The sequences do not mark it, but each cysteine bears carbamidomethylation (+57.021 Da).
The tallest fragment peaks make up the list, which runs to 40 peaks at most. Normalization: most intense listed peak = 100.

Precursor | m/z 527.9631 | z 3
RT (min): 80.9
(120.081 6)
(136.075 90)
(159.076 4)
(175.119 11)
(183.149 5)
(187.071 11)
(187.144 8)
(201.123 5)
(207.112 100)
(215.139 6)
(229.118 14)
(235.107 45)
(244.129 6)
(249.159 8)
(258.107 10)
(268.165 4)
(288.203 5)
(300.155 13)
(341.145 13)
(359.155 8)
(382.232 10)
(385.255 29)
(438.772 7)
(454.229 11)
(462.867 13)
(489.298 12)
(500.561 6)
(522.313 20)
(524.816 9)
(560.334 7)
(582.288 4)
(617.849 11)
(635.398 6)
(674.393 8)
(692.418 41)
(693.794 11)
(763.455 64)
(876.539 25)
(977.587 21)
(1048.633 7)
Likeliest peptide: AYLDAATIAGLHPLR
Est. probability: 99%
Molecular formula: C72H116N20O20
Calculated mass: 1580.8675 Da
Mass error: -0.0 ppm
Intensity explained: 88%
Bond coverage: 13 of 14
Protein: Uncharacterized protein (AXG93_209s1180, A0A176VHK3)
Residues whose order the peaks leave open: A1-Y2
Annotation:
(120.081 6) "n/a"
(136.075 90) "Y immonium"
(159.076 4) "int(DA-CO)"
(175.119 11) "y1"
(183.149 5) "n/a"
(187.071 11) "int(DA)"
(187.144 8) "int(TI-CO)"
(201.123 5) "int(LD-CO)"
(207.112 100) "a2"
(215.139 6) "int(TI)"
(229.118 14) "int(LD)"
(235.107 45) "b2"
(244.129 6) "int(AAT)"
(249.159 8) "n/a"
(258.107 10) "int(DAA)"
(268.165 4) "n/a"
(288.203 5) "y2"
(300.155 13) "int(LDA)"
(341.145 13) "n/a"
(359.155 8) "int(DAAT)"
(382.232 10) "y7(2+)"
(385.255 29) "y3"
(438.772 7) "y8(2+)"
(454.229 11) "n/a"
(462.867 13) "n/a"
(489.298 12) "y9(2+)"
(500.561 6) "n/a"
(522.313 20) "y4"
(524.816 9) "y10(2+)"
(560.334 7) "y11(2+)"
(582.288 4) "n/a"
(617.849 11) "y12(2+)"
(635.398 6) "y5"
(674.393 8) "y13(2+)"
(692.418 41) "y6"
(693.794 11) "n/a"
(763.455 64) "y7"
(876.539 25) "y8"
(977.587 21) "y9"
(1048.633 7) "y10"

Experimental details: Material from Marchantia polymorpha was analysed. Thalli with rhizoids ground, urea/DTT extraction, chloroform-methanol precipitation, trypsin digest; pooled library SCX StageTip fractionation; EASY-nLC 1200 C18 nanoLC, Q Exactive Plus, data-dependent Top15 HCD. Sample details: run type: fraction series; material: thallus with rhizoids; pooled conditions: Tak-1, Tak-2, Mpfer-1, Mpmri-1; extract: strong cation exchange fractionation; fraction: SCX fraction 8. The protein sample was treated with trypsin for digestion. Fragmentation was carried out by HCD, with Q Exactive Plus as the instrument.